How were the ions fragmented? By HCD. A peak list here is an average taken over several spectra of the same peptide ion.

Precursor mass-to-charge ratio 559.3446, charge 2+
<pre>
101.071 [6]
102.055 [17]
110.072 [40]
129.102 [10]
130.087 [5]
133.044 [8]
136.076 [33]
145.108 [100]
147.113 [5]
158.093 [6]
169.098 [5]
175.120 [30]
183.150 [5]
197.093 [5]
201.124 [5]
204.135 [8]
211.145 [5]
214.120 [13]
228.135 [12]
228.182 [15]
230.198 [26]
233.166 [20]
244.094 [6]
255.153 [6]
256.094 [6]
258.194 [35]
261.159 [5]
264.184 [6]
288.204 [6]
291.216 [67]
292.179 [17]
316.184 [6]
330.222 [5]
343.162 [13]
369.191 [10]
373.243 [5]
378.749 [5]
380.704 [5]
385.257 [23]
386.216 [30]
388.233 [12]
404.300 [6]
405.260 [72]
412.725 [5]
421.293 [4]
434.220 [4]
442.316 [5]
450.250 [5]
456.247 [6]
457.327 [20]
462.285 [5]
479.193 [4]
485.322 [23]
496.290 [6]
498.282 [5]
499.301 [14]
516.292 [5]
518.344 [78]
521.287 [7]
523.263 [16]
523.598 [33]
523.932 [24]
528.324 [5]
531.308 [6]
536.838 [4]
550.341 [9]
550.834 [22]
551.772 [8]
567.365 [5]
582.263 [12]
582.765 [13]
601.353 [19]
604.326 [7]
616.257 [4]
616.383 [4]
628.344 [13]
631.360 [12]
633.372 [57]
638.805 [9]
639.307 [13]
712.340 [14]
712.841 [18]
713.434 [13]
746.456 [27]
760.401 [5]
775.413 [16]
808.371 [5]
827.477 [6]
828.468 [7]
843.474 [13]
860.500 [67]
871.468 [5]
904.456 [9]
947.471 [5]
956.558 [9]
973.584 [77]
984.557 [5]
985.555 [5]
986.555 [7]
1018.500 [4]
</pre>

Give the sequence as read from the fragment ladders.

For precursor m/z 559.3446 and charge 2+: neutral mass 1116.675 Da.

For the y series, read from the C-terminus and start from water plus a proton (19.018):
y1 291.216: +272.198 = K(+144.10)
y2 405.260: +114.044 = N
y3 518.344: +113.084 = L/I
y4 633.372: +115.028 = D
y5 746.456: +113.084 = L/I
y6 860.500: +114.044 = N
Whole peptide (MH+) minus the last y ion: 257.18 = L/I with the terminal +144.10

b ladder from the N-terminus, baseline proton = 1.007:
b1 258.194: +257.187 = L/I with the terminal +144.10
b3 485.322: +227.128 = a mass that would fit A + R, or L/I + N, or Q + V
b5 713.434: +228.112 = a mass that would fit D + L/I, or E + V, or M + P
b6 827.477: +114.043 = N
From the final b ion to the full peptide (MH+, water subtracted): 272.19 = K(+144.10)

(itraq4)-LNLDINK(itraq4), calculated mass 1116.675 Da, is the peptide that was matched. Telling L from I takes more than these masses.

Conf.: 98%
What each peak is: {"145.108": "intact tag", "518.344": "y3", "405.260": "y2", "860.500": "y6", "291.216": "y1", "633.372": "y4", "258.194": "b1", "746.456": "y5", "230.198": "a1", "485.322": "b3", "550.834": "p-NH3^2+", "457.327": "a3", "843.474": "y6-NH3", "713.434": "b5", "343.162": "int(NLD)", "388.233": "y2-NH3", "550.341": "p-H2O^2+", "827.477": "b6", "456.247": "int(NLDI)"}